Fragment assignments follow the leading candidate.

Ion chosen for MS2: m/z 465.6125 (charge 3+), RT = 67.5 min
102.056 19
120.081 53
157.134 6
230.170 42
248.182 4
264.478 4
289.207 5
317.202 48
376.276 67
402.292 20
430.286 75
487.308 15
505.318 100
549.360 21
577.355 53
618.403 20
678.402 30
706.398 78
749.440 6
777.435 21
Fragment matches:
* 376.276 = y1
* 505.318 = y2
* 618.403 = y3
* 317.202 = b1
* 430.286 = b2
* 577.355 = b3
* 706.398 = b4
* 777.435 = b5
* 487.308 = y2-H2O
* 289.207 = a1
* 402.292 = a2
* 549.360 = a3
* 678.402 = a4
* 749.440 = a5
* 102.056 = E immonium
* 120.081 = F immonium
* 230.170 = whole tag
Sequence: [TMT6plex]-SLFEAIEK[TMT6plex], 0.99
Mass error: -4.7 ppm; Measured neutral mass: 1393.816 Da

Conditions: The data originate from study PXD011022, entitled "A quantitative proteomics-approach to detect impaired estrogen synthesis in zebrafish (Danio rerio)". Sample species: Danio rerio. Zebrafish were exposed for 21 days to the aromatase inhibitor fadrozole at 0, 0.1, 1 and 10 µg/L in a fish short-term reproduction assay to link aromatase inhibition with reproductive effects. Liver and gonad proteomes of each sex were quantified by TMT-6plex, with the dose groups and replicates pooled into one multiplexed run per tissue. Conditions of this sample: material: liver; time: 21 days exposure. The digest was prepared with trypsin. The mass spectrometer used for acquisition was Q Exactive.